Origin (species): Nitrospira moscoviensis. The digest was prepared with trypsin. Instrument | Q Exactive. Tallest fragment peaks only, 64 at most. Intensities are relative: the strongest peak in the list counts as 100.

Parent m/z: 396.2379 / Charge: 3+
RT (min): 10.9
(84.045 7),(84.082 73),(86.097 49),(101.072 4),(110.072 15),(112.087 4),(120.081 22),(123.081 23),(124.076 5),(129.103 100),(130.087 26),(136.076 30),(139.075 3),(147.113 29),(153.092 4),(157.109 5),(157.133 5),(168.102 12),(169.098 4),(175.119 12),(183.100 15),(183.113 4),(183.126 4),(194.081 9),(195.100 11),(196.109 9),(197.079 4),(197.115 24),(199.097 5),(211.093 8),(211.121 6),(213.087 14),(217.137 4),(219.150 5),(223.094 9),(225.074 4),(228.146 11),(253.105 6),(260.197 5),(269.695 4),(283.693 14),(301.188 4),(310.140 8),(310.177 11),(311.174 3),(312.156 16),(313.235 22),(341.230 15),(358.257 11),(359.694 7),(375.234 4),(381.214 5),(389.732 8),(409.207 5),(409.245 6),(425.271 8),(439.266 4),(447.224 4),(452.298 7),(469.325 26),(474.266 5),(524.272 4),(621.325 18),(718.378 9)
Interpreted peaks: y1 +K 147.113, y2 +Y 310.177, y3 +V 409.245, y4 +D 524.272, y5 +P 621.325, y6 +P 718.378, y6^2 359.694, b2 +RA 228.146, b3 +I 341.230, b4 +K 469.325, b5^2 +P 283.693, b7^2 +PD 389.732, b8^2 +V 439.266, y1-H2O 129.103, y1-NH3 130.087, b2-NH3 211.121, b4-NH3 452.298, a3 313.235, int. PPD 310.140, int. PDV 312.156, int. PPDV 409.207, K-NH3 immonium 84.082, L/I immonium 86.097, R-NH3 immonium 112.087, Y immonium 136.076
Best candidate: RAIKPPDVYK (very strong)
Mods: none | Error: +4.1 ppm | Explained intensity: 62% | Backbone bonds with an ion: 8 of 9 | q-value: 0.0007 | Source protein: Large ribosomal subunit protein uL6 (rplF, A0A0K2G9V7) | Observed mass: 1185.692 Da | Termini: one end was not made by the enzyme